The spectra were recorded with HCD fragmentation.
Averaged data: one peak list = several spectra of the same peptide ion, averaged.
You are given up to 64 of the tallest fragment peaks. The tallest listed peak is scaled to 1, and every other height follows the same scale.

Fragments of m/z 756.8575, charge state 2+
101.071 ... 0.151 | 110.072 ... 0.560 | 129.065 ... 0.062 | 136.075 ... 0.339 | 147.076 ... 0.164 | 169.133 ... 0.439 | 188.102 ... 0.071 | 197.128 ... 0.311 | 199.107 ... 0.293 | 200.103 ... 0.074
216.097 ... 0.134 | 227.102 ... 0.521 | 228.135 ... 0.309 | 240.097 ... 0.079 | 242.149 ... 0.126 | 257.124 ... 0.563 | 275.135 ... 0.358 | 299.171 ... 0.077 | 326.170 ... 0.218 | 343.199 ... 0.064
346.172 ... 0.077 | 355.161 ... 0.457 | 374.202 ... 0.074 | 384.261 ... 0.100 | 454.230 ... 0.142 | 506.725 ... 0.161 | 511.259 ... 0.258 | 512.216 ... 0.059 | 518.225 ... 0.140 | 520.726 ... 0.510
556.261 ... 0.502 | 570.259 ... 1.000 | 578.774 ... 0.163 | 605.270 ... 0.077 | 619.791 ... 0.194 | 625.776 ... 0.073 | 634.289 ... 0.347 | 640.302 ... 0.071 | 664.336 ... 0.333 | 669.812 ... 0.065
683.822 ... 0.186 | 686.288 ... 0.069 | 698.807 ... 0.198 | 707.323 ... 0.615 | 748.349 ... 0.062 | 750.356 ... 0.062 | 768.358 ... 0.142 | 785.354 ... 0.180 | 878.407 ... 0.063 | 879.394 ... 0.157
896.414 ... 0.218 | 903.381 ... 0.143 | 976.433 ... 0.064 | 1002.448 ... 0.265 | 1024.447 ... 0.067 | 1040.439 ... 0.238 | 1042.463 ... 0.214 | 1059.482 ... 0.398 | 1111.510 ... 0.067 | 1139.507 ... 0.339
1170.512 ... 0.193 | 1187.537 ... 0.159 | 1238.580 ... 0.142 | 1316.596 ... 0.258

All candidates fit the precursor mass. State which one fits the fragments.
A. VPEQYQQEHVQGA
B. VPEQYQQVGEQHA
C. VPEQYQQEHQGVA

VPEQYQQEHVQGA (A). Count of matched b and y ions: 20 for A, 11 for B and 16 for C.

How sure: 99%
Labelled peaks: 570.259 (b9^2), 707.323 (y12^2), 257.124 (y3-18), 110.072 (imm(H)), 227.102 (internal-PE), 355.161 (internal-PEQ), 169.133 (a2), 1059.482 (y9), 275.135 (y3), 1139.507 (b9), 136.075 (imm(Y)), 197.128 (b2), 228.135 (internal-VQ), 199.107 (internal-PE-28), 1002.448 (b8), 511.259 (y5), 1316.596 (y11), 326.170 (b3), 896.414 (y8), 1042.463 (y9-17), 698.807 (y12-17^2), 619.791 (b10^2), 1170.512 (y10-17), 683.822 (b11^2), 147.076 (y2), 1187.537 (y10), 879.394 (y8-17), 101.071 (imm(Q)), 768.358 (y7), 1238.580 (b10), 454.230 (b4), 518.225 (internal-PEQY), 374.202 (y4), 640.302 (y6), 1111.510 (a9), 878.407 (y8-18), 748.349 (p-17^2), 750.356 (y7-18), 129.065 (y2-18)